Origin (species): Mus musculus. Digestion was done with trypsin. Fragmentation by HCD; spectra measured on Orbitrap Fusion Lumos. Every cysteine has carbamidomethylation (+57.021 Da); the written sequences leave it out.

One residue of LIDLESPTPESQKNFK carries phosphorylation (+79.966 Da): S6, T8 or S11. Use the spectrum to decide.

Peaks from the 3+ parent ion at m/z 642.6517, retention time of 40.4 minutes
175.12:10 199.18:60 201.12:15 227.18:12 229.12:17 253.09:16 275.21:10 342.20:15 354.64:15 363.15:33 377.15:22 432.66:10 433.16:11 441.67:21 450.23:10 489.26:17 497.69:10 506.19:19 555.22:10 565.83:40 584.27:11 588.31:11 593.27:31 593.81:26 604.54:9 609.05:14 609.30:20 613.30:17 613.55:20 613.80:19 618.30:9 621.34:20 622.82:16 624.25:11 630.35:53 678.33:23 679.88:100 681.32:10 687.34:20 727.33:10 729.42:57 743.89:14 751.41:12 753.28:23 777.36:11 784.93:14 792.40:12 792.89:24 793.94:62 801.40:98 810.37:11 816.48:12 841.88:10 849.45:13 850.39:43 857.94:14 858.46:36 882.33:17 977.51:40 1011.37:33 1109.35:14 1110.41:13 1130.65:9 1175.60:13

The modification is assigned to S6: LIDLES[Phospho]PTPESQKNFK. Agreement with y10^2 at 588.31 and y10 at 1175.60 is found for S6 but not for T8. ion(s): y8^2 at 489.26, y8 at 977.51 and y10 at 1175.60 | fits: S6 | does not fit: S11.

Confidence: 0.99
Peaks accounted for:
| m/z | ion |
|---|---|
| 751.41 | y6 |
| 977.51 | y8 |
| 489.26 | y8^2 |
| 1175.60 | y10 |
| 588.31 | y10^2 |
| 792.89 | y13^2 |
| 850.39 | y14^2 |
| 227.18 | b2 |
| 342.20 | b3 |
| 622.82 | y11-98^2 |
| 687.34 | y12-98^2 |
| 727.33 | y12-18^2 |
| 743.89 | y13-98^2 |
| 801.40 | y14-98^2 |
| 841.88 | y14-17^2 |
| 857.94 | y15-98^2 |
| 199.18 | a2 |